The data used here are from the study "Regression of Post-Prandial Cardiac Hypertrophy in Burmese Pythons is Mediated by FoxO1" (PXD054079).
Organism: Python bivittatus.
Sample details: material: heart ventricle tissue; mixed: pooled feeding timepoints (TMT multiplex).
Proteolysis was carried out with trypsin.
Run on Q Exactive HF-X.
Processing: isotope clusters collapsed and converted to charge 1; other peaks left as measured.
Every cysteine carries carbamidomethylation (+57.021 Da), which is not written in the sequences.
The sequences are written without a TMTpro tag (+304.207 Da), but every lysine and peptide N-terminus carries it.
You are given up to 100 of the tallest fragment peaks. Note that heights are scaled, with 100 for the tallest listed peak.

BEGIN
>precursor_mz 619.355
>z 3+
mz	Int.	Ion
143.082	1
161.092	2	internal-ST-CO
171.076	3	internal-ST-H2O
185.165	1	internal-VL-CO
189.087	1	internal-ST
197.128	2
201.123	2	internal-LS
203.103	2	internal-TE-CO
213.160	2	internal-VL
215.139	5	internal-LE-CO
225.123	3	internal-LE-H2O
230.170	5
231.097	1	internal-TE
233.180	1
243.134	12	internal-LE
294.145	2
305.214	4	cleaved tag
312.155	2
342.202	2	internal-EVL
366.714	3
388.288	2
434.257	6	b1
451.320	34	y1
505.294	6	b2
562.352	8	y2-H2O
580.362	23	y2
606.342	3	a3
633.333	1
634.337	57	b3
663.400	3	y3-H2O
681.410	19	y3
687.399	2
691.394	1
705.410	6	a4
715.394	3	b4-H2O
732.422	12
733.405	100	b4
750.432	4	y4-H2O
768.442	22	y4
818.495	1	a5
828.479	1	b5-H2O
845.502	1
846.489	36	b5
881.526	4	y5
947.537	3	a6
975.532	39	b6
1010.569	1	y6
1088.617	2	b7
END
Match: EAEVLELSTEK
ID confidence: firm, 99%
PTMs: only the fixed ones
Molecular formula: C69[13C]14H140N14[15N]4O28
Intensity explained: 92%
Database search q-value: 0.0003
Protein match: Titin (TTN, A0A9F5I8Y1)
Precursor neutral mass: 1855.043 Da
Residues whose order the peaks leave open: none